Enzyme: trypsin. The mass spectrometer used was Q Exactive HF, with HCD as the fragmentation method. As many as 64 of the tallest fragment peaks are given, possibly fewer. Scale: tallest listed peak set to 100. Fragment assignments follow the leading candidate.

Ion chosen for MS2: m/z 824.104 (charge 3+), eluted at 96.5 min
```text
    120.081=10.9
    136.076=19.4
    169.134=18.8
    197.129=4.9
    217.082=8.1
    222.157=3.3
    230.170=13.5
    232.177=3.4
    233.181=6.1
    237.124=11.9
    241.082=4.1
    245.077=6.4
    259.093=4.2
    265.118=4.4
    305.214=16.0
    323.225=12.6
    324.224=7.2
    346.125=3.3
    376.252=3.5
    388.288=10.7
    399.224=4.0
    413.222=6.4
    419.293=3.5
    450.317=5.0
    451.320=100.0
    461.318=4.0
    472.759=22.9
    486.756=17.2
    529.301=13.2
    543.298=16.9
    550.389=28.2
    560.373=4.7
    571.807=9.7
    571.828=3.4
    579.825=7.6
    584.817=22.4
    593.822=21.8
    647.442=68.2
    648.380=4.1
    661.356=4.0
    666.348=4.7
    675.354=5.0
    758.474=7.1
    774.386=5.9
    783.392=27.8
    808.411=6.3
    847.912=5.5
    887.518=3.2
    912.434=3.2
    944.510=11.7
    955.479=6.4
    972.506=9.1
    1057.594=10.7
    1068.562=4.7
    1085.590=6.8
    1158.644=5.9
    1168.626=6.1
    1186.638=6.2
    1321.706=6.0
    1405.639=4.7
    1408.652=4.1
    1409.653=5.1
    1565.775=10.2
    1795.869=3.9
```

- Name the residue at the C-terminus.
  Lysine [K].

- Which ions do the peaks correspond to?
  120.081 (Imm-F), 136.076 (Imm-Y), 169.134 (internal-PV-CO), 197.129 (internal-PV), 217.082 (internal-TD), 237.124 (internal-TY-CO), 241.082 (internal-EE-H2O), 245.077 (internal-DE), 259.093 (internal-EE), 265.118 (internal-TY), 305.214 (whole tag), 324.224 (y3²⁺), 346.125 (internal-TDE), 413.222 (b4²⁺), 451.320 (y1), 461.318 (b1), 486.756 (b5²⁺), 543.298 (b6²⁺), 550.389 (y2), 584.817 (b7-H2O²⁺), 593.822 (b7²⁺), 647.442 (y3), 648.380 (b3-NH3), 666.348 (b8-H2O²⁺), 675.354 (b8²⁺), 758.474 (y4-H2O), 774.386 (b10-H2O²⁺), 783.392 (b10²⁺), 808.411 (b4-NH3), 847.912 (b11²⁺), 887.518 (y5-H2O), 912.434 (b12²⁺), 944.510 (a5), 955.479 (b5-NH3), 972.506 (b5), 1057.594 (a6), 1068.562 (b6-NH3), 1085.590 (b6), 1158.644 (a7), 1168.626 (b7-H2O), 1186.638 (b7), 1565.775 (b10)

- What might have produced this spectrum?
  * (tmtpro)-RGFC(cam)FITYTDEEPVK(tmtpro) - 99%

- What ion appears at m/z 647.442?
  That peak, m/z 647.442, is y3: the last 3 residues (PVK), charge 1+.

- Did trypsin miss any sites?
  Uncut after R1; total 1.